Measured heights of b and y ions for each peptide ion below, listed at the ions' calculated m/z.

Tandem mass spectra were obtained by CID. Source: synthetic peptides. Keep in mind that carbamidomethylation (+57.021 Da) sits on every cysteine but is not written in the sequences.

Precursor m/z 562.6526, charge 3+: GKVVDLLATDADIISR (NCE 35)
MZ=375.235|INT=100 [y(3)]
MZ=656.361|INT=97 [b(13)(2+)]
MZ=712.903|INT=66 [b(14)(2+)]
MZ=603.346|INT=62 [y(5)]
MZ=542.306|INT=59 [b(11)(2+)]
MZ=599.819|INT=57 [b(12)(2+)]
MZ=262.151|INT=47 [y(2)]
MZ=445.733|INT=36 [y(8)(2+)]
MZ=756.419|INT=33 [b(15)(2+)]
MZ=488.319|INT=32 [y(4)]
MZ=674.383|INT=32 [y(6)]
MZ=725.456|INT=31 [b(7)]
MZ=506.787|INT=29 [b(10)(2+)]
MZ=449.274|INT=28 [b(9)(2+)]
MZ=789.410|INT=28 [y(7)]
MZ=796.493|INT=25 [b(8)]
MZ=481.251|INT=25 [y(9)(2+)]
MZ=612.372|INT=24 [b(6)]
MZ=890.458|INT=20 [y(8)]
MZ=398.750|INT=18 [b(8)(2+)]
MZ=537.793|INT=16 [y(10)(2+)]
MZ=384.261|INT=12 [b(4)]
MZ=651.849|INT=8 [y(12)(2+)]
MZ=499.287|INT=8 [b(5)]
MZ=175.119|INT=7 [y(1)]
MZ=897.540|INT=7 [b(9)]
MZ=395.209|INT=6 [y(7)(2+)]
MZ=961.495|INT=6 [y(9)]
MZ=594.335|INT=6 [y(11)(2+)]
MZ=244.663|INT=6 [y(4)(2+)]
MZ=701.383|INT=5 [y(13)(2+)]
MZ=337.695|INT=5 [y(6)(2+)]
MZ=363.231|INT=4 [b(7)(2+)]
MZ=186.124|INT=4 [b(2)]
MZ=1198.631|INT=3 [b(12)]
MZ=1012.567|INT=3 [b(10)]
MZ=1083.604|INT=2 [b(11)]
MZ=302.177|INT=2 [y(5)(2+)]
MZ=285.192|INT=1 [b(3)]
MZ=750.917|INT=1 [y(14)(2+)]
MZ=1311.715|INT=1 [b(13)]
MZ=306.689|INT=1 [b(6)(2+)]

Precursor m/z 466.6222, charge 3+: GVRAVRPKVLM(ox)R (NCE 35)
MZ=320.206|INT=100 [b(6)(2+)]
MZ=612.374|INT=47 [b(11)(2+)]
MZ=458.281|INT=26 [y(7)(2+)]
MZ=543.334|INT=20 [y(9)(2+)]
MZ=621.385|INT=20 [y(10)(2+)]
MZ=759.455|INT=15 [y(6)]
MZ=175.119|INT=15 [y(1)]
MZ=380.231|INT=12 [y(6)(2+)]
MZ=435.238|INT=10 [y(3)]
MZ=538.856|INT=7 [b(10)(2+)]
MZ=483.304|INT=6 [b(5)]
MZ=313.198|INT=6 [b(3)]
MZ=534.307|INT=6 [y(4)]
MZ=507.816|INT=5 [y(8)(2+)]
MZ=432.780|INT=5 [b(8)(2+)]
MZ=482.314|INT=4 [b(9)(2+)]
MZ=639.405|INT=4 [b(6)]
MZ=157.097|INT=3 [b(2)]
MZ=157.103|INT=3 [b(3)(2+)]
MZ=662.402|INT=2 [y(5)]
MZ=368.732|INT=2 [b(7)(2+)]
MZ=242.156|INT=2 [b(5)(2+)]
MZ=322.154|INT=2 [y(2)]
MZ=736.458|INT=1 [b(7)]
MZ=267.657|INT=1 [y(4)(2+)]
MZ=218.123|INT=1 [y(3)(2+)]
MZ=161.581|INT=1 [y(2)(2+)]
MZ=864.553|INT=1 [b(8)]
MZ=1014.624|INT=1 [y(8)]

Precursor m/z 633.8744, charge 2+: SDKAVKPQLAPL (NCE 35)
MZ=1038.594|INT=100 [b(10)]
MZ=229.155|INT=38 [y(2)]
MZ=501.267|INT=29 [b(5)]
MZ=766.482|INT=18 [y(7)]
MZ=532.845|INT=14 [y(10)(2+)]
MZ=936.588|INT=11 [y(9)]
MZ=967.557|INT=10 [b(9)]
MZ=865.551|INT=10 [y(8)]
MZ=519.801|INT=9 [b(10)(2+)]
MZ=568.327|INT=8 [b(11)(2+)]
MZ=402.198|INT=7 [b(4)]
MZ=300.192|INT=4 [y(3)]
MZ=854.473|INT=2 [b(8)]
MZ=331.161|INT=2 [b(3)]
MZ=590.358|INT=2 [y(11)(2+)]
MZ=1135.647|INT=2 [b(11)]
MZ=638.387|INT=2 [y(6)]
MZ=484.282|INT=2 [b(9)(2+)]
MZ=413.276|INT=1 [y(4)]
MZ=726.414|INT=1 [b(7)]
MZ=541.334|INT=1 [y(5)]
MZ=203.066|INT=1 [b(2)]
MZ=1064.683|INT=1 [y(10)]
MZ=433.279|INT=1 [y(8)(2+)]
MZ=315.184|INT=1 [b(6)(2+)]
MZ=1179.710|INT=1 [y(11)]

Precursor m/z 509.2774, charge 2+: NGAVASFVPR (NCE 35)
MZ=500.246|INT=100 [b(6)]
MZ=676.378|INT=22 [y(6)]
MZ=342.177|INT=14 [b(4)]
MZ=452.256|INT=14 [y(9)(2+)]
MZ=775.446|INT=11 [y(7)]
MZ=243.109|INT=10 [b(3)]
MZ=605.341|INT=9 [y(5)]
MZ=272.172|INT=7 [y(2)]
MZ=371.240|INT=6 [y(3)]
MZ=746.383|INT=5 [b(8)]
MZ=413.214|INT=5 [b(5)]
MZ=903.505|INT=3 [y(9)]
MZ=518.309|INT=3 [y(4)]
MZ=647.315|INT=3 [b(7)]
MZ=388.227|INT=3 [y(7)(2+)]
MZ=175.119|INT=3 [y(1)]
MZ=843.436|INT=2 [b(9)]
MZ=423.745|INT=2 [y(8)(2+)]
MZ=172.072|INT=1 [b(2)]
MZ=846.483|INT=1 [y(8)]
MZ=303.174|INT=1 [y(5)(2+)]

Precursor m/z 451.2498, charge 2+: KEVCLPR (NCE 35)
MZ=773.397|INT=100 [y(6)]
MZ=644.355|INT=79 [y(5)]
MZ=545.286|INT=34 [y(4)]
MZ=272.172|INT=14 [y(2)]
MZ=385.256|INT=9 [y(3)]
MZ=357.213|INT=9 [b(3)]
MZ=630.328|INT=7 [b(5)]
MZ=258.145|INT=5 [b(2)]
MZ=175.119|INT=4 [y(1)]
MZ=322.681|INT=3 [y(5)(2+)]
MZ=727.381|INT=3 [b(6)]
MZ=273.147|INT=2 [y(4)(2+)]
MZ=517.244|INT=2 [b(4)]
MZ=387.202|INT=1 [y(6)(2+)]
MZ=364.194|INT=1 [b(6)(2+)]
MZ=259.126|INT=1 [b(4)(2+)]
MZ=315.668|INT=1 [b(5)(2+)]

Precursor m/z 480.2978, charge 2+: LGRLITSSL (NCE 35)
MZ=553.382|INT=100 [b(5)]
MZ=414.751|INT=61 [b(8)(2+)]
MZ=828.494|INT=55 [b(8)]
MZ=741.462|INT=52 [b(7)]
MZ=654.430|INT=49 [b(6)]
MZ=219.134|INT=44 [y(2)]
MZ=407.214|INT=44 [y(4)]
MZ=306.166|INT=18 [y(3)]
MZ=371.235|INT=16 [b(7)(2+)]
MZ=440.298|INT=13 [b(4)]
MZ=327.214|INT=8 [b(3)]
MZ=423.756|INT=7 [y(8)(2+)]
MZ=846.504|INT=7 [y(8)]
MZ=520.298|INT=6 [y(5)]
MZ=633.382|INT=4 [y(6)]
MZ=789.483|INT=2 [y(7)]
MZ=171.113|INT=1 [b(2)]
MZ=277.195|INT=1 [b(5)(2+)]
MZ=395.245|INT=1 [y(7)(2+)]

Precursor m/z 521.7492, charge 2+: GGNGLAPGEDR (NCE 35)
MZ=573.263|INT=100 [y(5)]
MZ=644.300|INT=63 [y(6)]
MZ=470.236|INT=31 [b(6)]
MZ=464.728|INT=21 [y(9)(2+)]
MZ=399.199|INT=11 [b(5)]
MZ=493.239|INT=8 [y(10)(2+)]
MZ=476.210|INT=7 [y(4)]
MZ=757.384|INT=6 [y(7)]
MZ=175.119|INT=5 [y(1)]
MZ=814.405|INT=4 [y(8)]
MZ=407.706|INT=4 [y(8)(2+)]
MZ=286.115|INT=4 [b(4)]
MZ=868.380|INT=4 [b(10)]
MZ=567.289|INT=3 [b(7)]
MZ=419.188|INT=2 [y(3)]
MZ=229.093|INT=2 [b(3)]
MZ=624.310|INT=2 [b(8)]
MZ=753.353|INT=2 [b(9)]
MZ=290.146|INT=2 [y(2)]
MZ=928.448|INT=1 [y(9)]
MZ=379.196|INT=1 [y(7)(2+)]
MZ=287.135|INT=1 [y(5)(2+)]